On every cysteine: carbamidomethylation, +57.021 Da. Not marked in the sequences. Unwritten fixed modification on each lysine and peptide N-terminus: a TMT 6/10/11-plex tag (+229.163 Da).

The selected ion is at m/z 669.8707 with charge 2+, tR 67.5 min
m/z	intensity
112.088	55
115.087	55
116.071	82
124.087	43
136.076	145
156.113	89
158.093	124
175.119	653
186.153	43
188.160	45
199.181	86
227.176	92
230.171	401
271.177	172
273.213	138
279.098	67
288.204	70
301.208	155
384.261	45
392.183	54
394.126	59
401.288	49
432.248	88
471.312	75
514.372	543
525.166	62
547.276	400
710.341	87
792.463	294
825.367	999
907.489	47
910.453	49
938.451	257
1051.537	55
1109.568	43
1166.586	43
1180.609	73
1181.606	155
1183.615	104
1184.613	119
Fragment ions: 825.37 -> b5, 175.12 -> y1, 514.37 -> y4, 230.17 -> cleaved tag, 547.28 -> b3, 792.46 -> y6, 938.45 -> b6, 271.18 -> y2-NH3, 301.21 -> b1, 136.08 -> Y immonium, 273.21 -> a1, 158.09 -> y1-NH3, 227.18 -> int. LL, 432.25 -> b2, 710.34 -> b4, 199.18 -> int. LL-CO, 288.20 -> y2, 279.10 -> int. DY, 525.17 -> int. MDYD, 394.13 -> int. DYD, 112.09 -> R-NH3 immonium, 1051.54 -> b7, 392.18 -> int. YDL, 401.29 -> y3, 910.45 -> a6, 907.49 -> y7, 384.26 -> y3-NH3
Interpretation: AMDYDLLLR (0.99)
Modifications: only the fixed ones
Molecular formula: C57[13C]4H100N13[15N]O17S
Precursor mass error: +3.9 ppm
Cleavages seen: 8 of 8
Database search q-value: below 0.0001
Protein: Laminin subunit beta-2 (Lamb2, Q61292)
Organism: Mus musculus
Precursor neutral mass: 1337.727 Da
Residues whose order the peaks leave open: none

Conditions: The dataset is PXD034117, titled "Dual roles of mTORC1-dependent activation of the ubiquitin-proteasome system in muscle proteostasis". The sample was prepared from Mus musculus. Recorded for this sample: material: skeletal muscle. Digestion enzyme: trypsin. The peptides were measured on Q Exactive HF.